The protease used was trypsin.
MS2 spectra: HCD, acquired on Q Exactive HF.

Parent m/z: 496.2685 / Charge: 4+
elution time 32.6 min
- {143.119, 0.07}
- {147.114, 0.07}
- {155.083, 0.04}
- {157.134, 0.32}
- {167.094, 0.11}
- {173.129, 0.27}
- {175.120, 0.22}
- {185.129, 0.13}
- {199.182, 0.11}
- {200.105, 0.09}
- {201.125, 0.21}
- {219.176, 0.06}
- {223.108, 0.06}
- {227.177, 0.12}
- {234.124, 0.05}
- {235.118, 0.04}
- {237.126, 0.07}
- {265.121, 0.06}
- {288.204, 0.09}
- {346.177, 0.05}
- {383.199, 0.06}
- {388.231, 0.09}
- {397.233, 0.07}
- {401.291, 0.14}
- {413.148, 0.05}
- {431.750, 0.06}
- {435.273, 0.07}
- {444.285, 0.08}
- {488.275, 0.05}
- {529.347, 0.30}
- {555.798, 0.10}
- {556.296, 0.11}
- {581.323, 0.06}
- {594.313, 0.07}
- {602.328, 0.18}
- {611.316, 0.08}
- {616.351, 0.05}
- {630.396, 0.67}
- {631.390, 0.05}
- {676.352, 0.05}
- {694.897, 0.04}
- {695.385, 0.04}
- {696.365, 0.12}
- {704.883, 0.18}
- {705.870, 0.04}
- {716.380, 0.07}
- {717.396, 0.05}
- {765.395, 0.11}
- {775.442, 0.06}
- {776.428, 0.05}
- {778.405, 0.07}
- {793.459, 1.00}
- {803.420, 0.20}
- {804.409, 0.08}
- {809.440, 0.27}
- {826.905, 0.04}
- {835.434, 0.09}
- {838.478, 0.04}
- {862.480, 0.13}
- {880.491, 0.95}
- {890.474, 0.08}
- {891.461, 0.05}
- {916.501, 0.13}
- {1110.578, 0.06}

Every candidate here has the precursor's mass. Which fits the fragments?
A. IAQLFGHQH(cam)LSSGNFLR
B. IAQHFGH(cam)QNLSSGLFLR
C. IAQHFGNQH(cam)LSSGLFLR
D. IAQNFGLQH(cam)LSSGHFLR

D: IAQNFGLQH(cam)LSSGHFLR. A count of matched b and y ions gives 5 for A, 5 for B, 5 for C and 13 for D.

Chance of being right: 0.90
Interpreted peaks:
a2: 157.134
y1: 175.120
b2: 185.129
y2: 288.204
y3: 435.273
y9^2: 555.798
b5-H2O: 556.296
y10-NH3^2: 611.316
y12-NH3^2: 696.365
y12^2: 704.883
b13^2: 705.870
y6: 716.380
b14-H2O^2: 765.395
y13^2: 778.405
y7: 803.420
y14-NH3^2: 826.905
y14^2: 835.434
y8: 916.501
y9: 1110.578